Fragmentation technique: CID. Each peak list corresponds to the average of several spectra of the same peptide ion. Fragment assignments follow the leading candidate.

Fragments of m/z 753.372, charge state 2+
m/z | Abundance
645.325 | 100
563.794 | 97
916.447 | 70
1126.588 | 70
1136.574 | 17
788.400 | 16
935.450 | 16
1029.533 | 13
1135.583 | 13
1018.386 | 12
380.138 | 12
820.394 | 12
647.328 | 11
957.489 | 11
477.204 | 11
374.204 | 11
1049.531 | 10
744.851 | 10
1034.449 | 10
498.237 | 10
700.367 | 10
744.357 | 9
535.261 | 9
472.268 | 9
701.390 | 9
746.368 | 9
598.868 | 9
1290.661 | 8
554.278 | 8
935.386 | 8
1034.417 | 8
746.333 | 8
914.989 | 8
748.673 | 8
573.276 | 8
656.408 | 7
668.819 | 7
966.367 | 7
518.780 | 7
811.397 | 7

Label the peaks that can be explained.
[(472.27, "y4"), (700.37, "y6 +EV"), (916.45, "y8 +SE"), (1029.53, "y9 +L"), (1126.59, "y10 +P"), (563.79, "y10^2"), (645.33, "y11^2 +Y"), (380.14, "b3 +SEY"), (935.39, "b8"), (1034.45, "b9 +V"), (811.40, "y7-H2O"), (744.36, "parent-H2O^2"), (744.85, "parent-NH3^2"), (374.20, "int(YPL)")]

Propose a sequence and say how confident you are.
SEYPLSEEVDPIK [99%]